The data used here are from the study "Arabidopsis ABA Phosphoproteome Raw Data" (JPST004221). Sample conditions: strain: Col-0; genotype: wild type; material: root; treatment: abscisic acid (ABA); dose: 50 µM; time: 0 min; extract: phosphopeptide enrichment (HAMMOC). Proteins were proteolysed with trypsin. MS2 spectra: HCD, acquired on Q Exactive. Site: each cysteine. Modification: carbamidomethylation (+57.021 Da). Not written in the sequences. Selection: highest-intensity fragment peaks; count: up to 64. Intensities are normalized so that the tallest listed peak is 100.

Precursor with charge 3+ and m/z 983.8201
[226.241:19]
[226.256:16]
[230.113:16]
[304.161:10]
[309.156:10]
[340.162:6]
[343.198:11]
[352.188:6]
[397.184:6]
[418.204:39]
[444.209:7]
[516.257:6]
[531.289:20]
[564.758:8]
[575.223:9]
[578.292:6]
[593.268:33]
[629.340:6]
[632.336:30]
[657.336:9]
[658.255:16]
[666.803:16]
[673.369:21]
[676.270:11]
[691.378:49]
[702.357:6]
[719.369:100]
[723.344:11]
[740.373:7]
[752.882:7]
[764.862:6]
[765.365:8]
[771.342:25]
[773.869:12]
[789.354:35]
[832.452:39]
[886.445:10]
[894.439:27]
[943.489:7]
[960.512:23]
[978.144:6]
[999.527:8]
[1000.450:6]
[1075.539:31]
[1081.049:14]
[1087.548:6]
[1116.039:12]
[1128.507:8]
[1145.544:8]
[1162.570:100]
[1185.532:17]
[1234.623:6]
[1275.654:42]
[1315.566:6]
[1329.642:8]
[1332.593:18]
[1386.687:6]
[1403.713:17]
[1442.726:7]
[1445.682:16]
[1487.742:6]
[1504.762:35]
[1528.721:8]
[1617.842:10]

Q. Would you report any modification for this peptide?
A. Yep: phosphorylation on S4.

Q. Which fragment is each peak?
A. 304.161 [y(2) +ER] | 418.204 [y(3) +N] | 531.289 [y(4) +L] | 632.336 [y(5) +T] | 719.369 [y(6) +S] | 832.452 [y(7) +I] | 960.512 [y(8) +Q] | 1075.539 [y(9) +D] | 1162.570 [y(10) +S] | 1275.654 [y(11) +L] | 1403.713 [y(12) +Q] | 702.357 [y(12)(2+)] | 1504.762 [y(13) +T] | 752.882 [y(13)(2+)] | 1617.842 [y(14) +I] | 1081.049 [y(19)(2+)] | 575.223 [b(6)] | 676.270 [b(7) +T] | 789.354 [b(8) +L] | 1000.450 [b(10) +PN] | 1128.507 [b(11) +Q] | 1185.532 [b(12) +G] | 1332.593 [b(13) +F] | 1445.682 [b(14) +I] | 943.489 [y(8)-NH3] | 1145.544 [y(10)-NH3] | 1386.687 [y(12)-NH3] | 1487.742 [y(13)-NH3] | 309.156 [b(4)-H3PO4] | 578.292 [b(7)-H3PO4] | 658.255 [b(7)-H2O] | 691.378 [b(8)-H3PO4] | 771.342 [b(8)-H2O] | 1087.548 [b(12)-H3PO4] | 1234.623 [b(13)-H3PO4] | 1315.566 [b(13)-NH3] | 1528.721 [b(15)-H2O] | 978.144 [parent-NH3(3+)] | 230.113 [int. TQ] | 340.162 [int. PNQ] | 343.198 [int. ITQ] | 397.184 [int. PNQG] | 444.209 [int. QLSD] | 657.336 [int. PNQGFI]

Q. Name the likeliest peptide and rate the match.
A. APAS[Phospho]PATLPNQGFITQLSDQISTLNER [highly likely] or PAAS[Phospho]PATLPNQGFITQLSDQISTLNER [less likely]
The peaks leave doubt about the order of one residue pair.

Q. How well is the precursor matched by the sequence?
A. The error is +3.5 ppm relative to the theoretical m/z of 983.8166.

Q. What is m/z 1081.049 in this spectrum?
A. The identity of the m/z 1081.049 peak is y(19)(2+): the last 19 residues (PNQGFITQLSDQISTLNER), charge 2+.